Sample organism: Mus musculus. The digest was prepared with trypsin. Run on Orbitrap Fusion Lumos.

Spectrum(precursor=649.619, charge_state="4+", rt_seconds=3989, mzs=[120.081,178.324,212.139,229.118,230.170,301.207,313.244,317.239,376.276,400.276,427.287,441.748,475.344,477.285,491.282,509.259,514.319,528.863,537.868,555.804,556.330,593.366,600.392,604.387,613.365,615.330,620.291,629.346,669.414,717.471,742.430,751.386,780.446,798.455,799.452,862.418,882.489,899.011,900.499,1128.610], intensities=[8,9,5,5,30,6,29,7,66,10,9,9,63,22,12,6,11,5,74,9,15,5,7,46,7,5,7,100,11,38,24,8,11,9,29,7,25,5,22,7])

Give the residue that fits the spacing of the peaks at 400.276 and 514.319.
Between the peaks lies a gap of 114.043, matching asparagine (N), for which the residue mass is 114.043.

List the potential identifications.
[TMT6plex]-AVNDLGTVEIEC[Trioxidation]K[TMT6plex]LEVK[TMT6plex]
Confidence in the match: 0.90

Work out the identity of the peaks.
376.276  y1
475.344  y2
604.387  y3
717.471  y4
537.868  y5^2+
613.365  y6^2+
899.011  y11^2+
301.207  b1
400.276  b2
514.319  b3
629.346  b4
742.430  b5
799.452  b6
900.499  b7
1128.610  b9
528.863  y5-H2O^2+
882.489  b7-H2O
229.118  int DL
509.259  int C[Trioxidation]K[TMT6plex]
600.392  int K[TMT6plex]LE
751.386  int IEC[Trioxidation]K[TMT6plex]
230.170  intact tag

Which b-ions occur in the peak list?
b1, b2, b3, b4, b5, b6, b7 and b9.

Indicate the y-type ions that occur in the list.
y1, y2, y3, y4, y5, y6 and y11.